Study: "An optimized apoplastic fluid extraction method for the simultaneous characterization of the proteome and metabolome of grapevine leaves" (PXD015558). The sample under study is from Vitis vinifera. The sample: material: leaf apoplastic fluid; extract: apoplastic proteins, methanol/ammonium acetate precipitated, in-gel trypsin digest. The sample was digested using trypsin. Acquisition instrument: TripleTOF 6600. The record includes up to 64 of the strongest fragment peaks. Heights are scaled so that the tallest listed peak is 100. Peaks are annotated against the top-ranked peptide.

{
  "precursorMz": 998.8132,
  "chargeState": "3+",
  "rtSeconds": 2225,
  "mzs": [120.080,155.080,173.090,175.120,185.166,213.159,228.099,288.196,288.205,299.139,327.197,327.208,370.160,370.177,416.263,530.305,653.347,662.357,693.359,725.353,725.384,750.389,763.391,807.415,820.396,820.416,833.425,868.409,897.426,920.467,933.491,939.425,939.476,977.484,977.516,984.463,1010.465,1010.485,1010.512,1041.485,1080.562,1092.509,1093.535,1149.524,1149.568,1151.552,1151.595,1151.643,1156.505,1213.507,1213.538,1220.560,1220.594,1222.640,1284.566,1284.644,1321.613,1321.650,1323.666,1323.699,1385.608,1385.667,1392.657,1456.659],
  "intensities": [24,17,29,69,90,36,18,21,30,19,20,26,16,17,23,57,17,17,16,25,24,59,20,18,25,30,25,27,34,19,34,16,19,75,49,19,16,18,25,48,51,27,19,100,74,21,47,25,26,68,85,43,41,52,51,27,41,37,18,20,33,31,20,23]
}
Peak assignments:
m/z 175.120: y1
m/z 288.205: y2
m/z 416.263: y3
m/z 530.305: y4
m/z 693.359: y5
m/z 750.389: y6
m/z 897.426: y7
m/z 984.463: y8
m/z 1041.485: y9
m/z 1156.505: y10
m/z 1213.538: y11
m/z 1284.566: y12
m/z 1385.608: y13
m/z 1456.659: y14
m/z 213.159: b2
m/z 327.208: b3
m/z 763.391: b7
m/z 820.416: b8
m/z 933.491: b9
m/z 1080.562: b10
m/z 1151.595: b11
m/z 1222.640: b12
m/z 1323.666: b13
m/z 662.357: b13++
m/z 977.484: b21++
m/z 1151.552: b25++
m/z 833.425: y7-CH4SO
m/z 920.467: y8-CH4SO
m/z 1092.509: y10-CH4SO
m/z 1149.524: y11-CH4SO
m/z 1220.560: y12-CH4SO
m/z 1321.613: y13-CH4SO
m/z 1392.657: y14-CH4SO
m/z 653.347: b13-H2O++
m/z 725.353: b15-H2O++
m/z 185.166: a2
m/z 155.080: internal-AT-H2O
m/z 173.090: internal-AT
m/z 120.080: Imm-F
Putative IDs:
1. LVNANNHGLFAATSGAATAGDGSM[+15.9949]GYNQIR | 99%
Modified residues: oxidation on M24
Molecular formula: C125H196N40O44S
Monoisotopic mass: 2993.4050 Da
Precursor error: +4.3 ppm
Backbone bonds with an ion: 23 of 29
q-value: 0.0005
Neutral mass: 2993.418 Da
Order not shown by the fragments: L1-V2, A4-H7, S14-A16